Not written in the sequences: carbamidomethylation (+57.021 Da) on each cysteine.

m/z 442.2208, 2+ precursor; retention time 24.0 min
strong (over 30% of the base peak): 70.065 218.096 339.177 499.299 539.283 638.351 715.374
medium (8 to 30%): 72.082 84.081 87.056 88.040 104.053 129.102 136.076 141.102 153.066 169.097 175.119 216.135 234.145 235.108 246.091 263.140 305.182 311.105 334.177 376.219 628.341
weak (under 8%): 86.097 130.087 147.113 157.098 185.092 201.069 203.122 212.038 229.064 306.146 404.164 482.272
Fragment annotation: imm(V) at 72.082 | imm(K-NH3) at 84.081 | a1+ at 87.056 | imm(M) at 104.053 | y1-H2O+ at 129.102 | y1-NH3+ at 130.087 | imm(Y) at 136.076 | y1+ at 147.113 | y2-H2O+ at 216.135 | a2+ at 218.096 | b2-NH3+ at 229.064 | y2+ at 234.145 | b2+ at 246.091 | y3+ at 305.182 | int YAA at 306.146 | int VYA at 334.177 | y4+ at 376.219 | y5+ at 539.283 | y6+ at 638.351
Proposed peptides:
  NMVYAASK (prob. 0.99)
PTMs: none
Calculated mass: 882.4269 Da
Intensity explained: 43%
Bond coverage: 6 of 7
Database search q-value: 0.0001
From protein: Putative actin-depolymerizing factor (G4VGX1)
Taxon: Schistosoma mansoni
Precursor neutral mass: 882.427 Da

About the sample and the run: Origin (species): Schistosoma mansoni. Recorded for this sample: material: esophageal fragment; time: adult, 45 days after mouse infection. The protein sample was treated with trypsin for digestion.